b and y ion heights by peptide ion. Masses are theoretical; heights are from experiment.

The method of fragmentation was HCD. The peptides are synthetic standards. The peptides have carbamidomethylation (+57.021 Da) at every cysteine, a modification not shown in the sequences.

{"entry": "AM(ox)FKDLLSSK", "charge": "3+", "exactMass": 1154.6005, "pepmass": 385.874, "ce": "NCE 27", "peakList": [[147.113,29,"y1"],[161.092,1,"y3++"],[217.634,5,"y4++"],[219.080,15,"b2"],[234.145,29,"y2"],[305.139,7,"b5++"],[321.177,100,"y3"],[361.681,3,"b6++"],[366.148,3,"b3"],[395.737,10,"y7++"],[434.261,42,"y4"],[469.271,28,"y8++"],[494.243,3,"b4"],[542.789,27,"y9++"],[547.345,11,"y5"],[609.270,27,"b5"],[662.372,34,"y6"],[722.354,30,"b6"],[790.467,9,"y7"],[937.535,1,"y8"]]}

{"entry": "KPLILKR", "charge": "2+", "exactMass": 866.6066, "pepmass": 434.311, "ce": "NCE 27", "peakList": [[175.119,14,"y1"],[226.155,9,"b2"],[303.214,3,"y2"],[321.737,3,"y5++"],[339.239,3,"b3"],[370.263,69,"y6++"],[416.298,11,"y3"],[452.323,4,"b4"],[529.382,18,"y4"],[565.407,3,"b5"],[642.466,31,"y5"],[693.502,4,"b6"],[739.519,100,"y6"]]}

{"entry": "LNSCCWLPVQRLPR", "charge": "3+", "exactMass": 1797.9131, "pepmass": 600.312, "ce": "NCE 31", "peakList": [[175.119,3,"y1"],[228.134,17,"b2"],[272.172,3,"y2"],[315.166,8,"b3"],[384.746,1,"y6++"],[385.256,1,"y3"],[433.272,34,"y7++"],[489.814,17,"y8++"],[582.854,34,"y9++"],[662.869,49,"y10++"],[742.884,30,"y11++"],[786.400,100,"y12++"],[843.422,42,"y13++"],[865.537,2,"y7"]]}

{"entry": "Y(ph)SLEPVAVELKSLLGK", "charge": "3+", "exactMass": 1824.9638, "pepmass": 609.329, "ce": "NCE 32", "peakList": [[147.113,2,"y1"],[204.134,8,"y2"],[317.218,3,"y3"],[331.069,12,"b2"],[379.760,1,"y7++"],[444.153,4,"b3"],[444.282,1,"y8++"],[493.816,3,"y9++"],[517.334,5,"y5"],[529.334,13,"y10++"],[573.196,4,"b4"],[578.869,6,"y11++"],[627.395,100,"y12++"],[645.429,6,"y6"],[691.916,13,"y13++"],[748.458,8,"y14++"],[758.513,6,"y7"],[791.974,5,"y15++"],[887.556,16,"y8"],[986.624,10,"y9"],[1057.662,18,"y10"],[1156.730,3,"y11"],[1253.783,5,"y12"]]}

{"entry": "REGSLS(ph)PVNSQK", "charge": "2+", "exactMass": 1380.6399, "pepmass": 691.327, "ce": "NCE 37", "peakList": [[147.113,100,"y1"],[275.171,33,"y2"],[286.151,23,"b2"],[343.172,12,"b3"],[362.203,93,"y3"],[430.204,28,"b4"],[476.246,96,"y4"],[543.289,52,"b5"],[672.367,86,"y6"],[906.408,47,"b8"],[1020.451,29,"b9"]]}

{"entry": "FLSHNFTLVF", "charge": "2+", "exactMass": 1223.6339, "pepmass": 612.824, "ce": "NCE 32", "peakList": [[166.086,93,"y1"],[261.160,7,"b2"],[265.155,44,"y2"],[300.150,2,"b5++"],[373.685,2,"b6++"],[424.208,9,"b7++"],[480.751,3,"b8++"],[485.251,10,"b4"],[599.294,26,"b5"],[746.362,29,"b6"],[847.410,85,"b7"],[960.494,100,"b8"],[964.489,1,"y8"],[1059.562,15,"b9"]]}

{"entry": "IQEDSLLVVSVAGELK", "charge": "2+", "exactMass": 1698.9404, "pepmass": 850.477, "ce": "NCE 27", "peakList": [[147.113,9,"y1"],[242.150,69,"b2"],[260.197,15,"y2"],[371.193,16,"b3"],[446.261,19,"y4"],[451.271,6,"y9++"],[486.219,11,"b4"],[517.298,25,"y5"],[564.355,2,"y11++"],[573.251,11,"b5"],[616.366,18,"y6"],[686.336,28,"b6"],[703.398,60,"y7"],[793.935,8,"y15++"],[799.420,16,"b7"],[802.467,97,"y8"],[898.488,17,"b8"],[901.535,93,"y9"],[997.556,4,"b9"],[1014.619,92,"y10"],[1127.703,25,"y11"],[1329.762,34,"y13"],[1440.758,6,"b14"],[1458.805,100,"y14"]]}